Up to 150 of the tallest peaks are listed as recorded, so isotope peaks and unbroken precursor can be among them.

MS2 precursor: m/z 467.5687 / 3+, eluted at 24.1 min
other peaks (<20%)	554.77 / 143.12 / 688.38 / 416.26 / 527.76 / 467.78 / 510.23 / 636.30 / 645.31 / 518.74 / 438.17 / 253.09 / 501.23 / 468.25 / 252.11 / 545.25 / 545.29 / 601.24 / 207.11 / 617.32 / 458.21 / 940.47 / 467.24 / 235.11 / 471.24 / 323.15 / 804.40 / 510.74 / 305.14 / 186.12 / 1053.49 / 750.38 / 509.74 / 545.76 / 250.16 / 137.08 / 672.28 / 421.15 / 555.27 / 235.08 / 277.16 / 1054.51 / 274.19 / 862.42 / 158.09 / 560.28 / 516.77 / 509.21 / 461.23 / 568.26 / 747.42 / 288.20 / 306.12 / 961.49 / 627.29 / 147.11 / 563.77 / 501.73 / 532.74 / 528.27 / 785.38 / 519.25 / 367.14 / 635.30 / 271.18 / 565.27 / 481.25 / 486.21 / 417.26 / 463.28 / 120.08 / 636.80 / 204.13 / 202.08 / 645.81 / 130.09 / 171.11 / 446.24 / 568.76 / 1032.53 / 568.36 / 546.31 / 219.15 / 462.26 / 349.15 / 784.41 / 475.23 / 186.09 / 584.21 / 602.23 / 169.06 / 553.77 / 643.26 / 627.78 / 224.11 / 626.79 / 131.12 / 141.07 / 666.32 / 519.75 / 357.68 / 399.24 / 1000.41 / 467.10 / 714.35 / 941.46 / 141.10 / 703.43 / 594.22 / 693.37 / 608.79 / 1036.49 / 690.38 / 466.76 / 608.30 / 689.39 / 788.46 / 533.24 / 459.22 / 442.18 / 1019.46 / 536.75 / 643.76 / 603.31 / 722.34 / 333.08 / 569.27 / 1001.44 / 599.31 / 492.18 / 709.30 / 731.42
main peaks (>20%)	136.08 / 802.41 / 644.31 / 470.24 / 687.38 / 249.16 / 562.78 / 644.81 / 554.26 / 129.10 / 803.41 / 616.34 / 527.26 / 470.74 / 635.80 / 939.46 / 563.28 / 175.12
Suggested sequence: IYANHDAAEQLR
Match confidence: 99%
Alternatives: nothing close
PTMs: none; Formula: C60H93N19O20; Monoisotopic mass: 1399.6844 Da; Precursor error: -0.1 ppm; Explained intensity: 69%; Cleavages seen: 10 of 11; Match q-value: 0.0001; Source protein: Inter-alpha-trypsin inhibitor heavy chain 2 (itih2, A0A8C4NZU9); Measured neutral mass: 1399.684 Da
Explained peaks: 175.12 is y1; 288.20 is y2; 416.26 is y3; 616.34 is y5; 687.38 is y6; 802.41 is y7; 939.46 is y8; 470.24 is y8^2+; 527.26 is y9^2+; 562.78 is y10^2+; 644.31 is y11^2+; 277.16 is b2; 158.09 is y1-NH3; 271.18 is y2-NH3; 399.24 is y3-NH3; 599.31 is y5-NH3; 785.38 is y7-NH3; 461.23 is y8-H2O^2+; 518.74 is y9-NH3^2+; 553.77 is y10-H2O^2+; 554.26 is y10-NH3^2+; 635.30 is y11-H2O^2+; 635.80 is y11-NH3^2+; 349.15 is b6-NH3^2+; 249.16 is a2; 186.09 is internal AN; 207.11 is internal YA-CO; 224.11 is internal NH-CO; 235.11 is internal YA; 252.11 is internal NH; 253.09 is internal HD; 323.15 is internal ANH; 367.14 is internal NHD; 438.17 is internal ANHD; 486.21 is internal YANH; 136.08 is Y immonium; 137.08 is Y immonium 13C; 250.16 is a2 13C; 417.26 is y3 13C; 470.74 is y8^2+ 13C; 471.24 is y8^2+ 13C2; 519.25 is y9-NH3^2+ 13C; 519.75 is y9-NH3^2+ 13C2; 527.76 is y9^2+ 13C; 554.77 is y10-NH3^2+ 13C; 555.27 is y10-NH3^2+ 13C2; 563.28 is y10^2+ 13C; 636.30 is y11-NH3^2+ 13C; 636.80 is y11-NH3^2+ 13C2; 644.81 is y11^2+ 13C; 645.31 is y11^2+ 13C2; 645.81 is y11^2+ 13C3; 688.38 is y6 13C; 689.39 is y6 13C2; 803.41 is y7 13C; 940.47 is y8 13C

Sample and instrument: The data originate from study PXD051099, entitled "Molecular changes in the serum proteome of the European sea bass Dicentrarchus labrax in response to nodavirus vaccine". The biological material was derived from Dicentrarchus labrax. For digestion, trypsin was used. The peptides were measured on Orbitrap Exploris 480.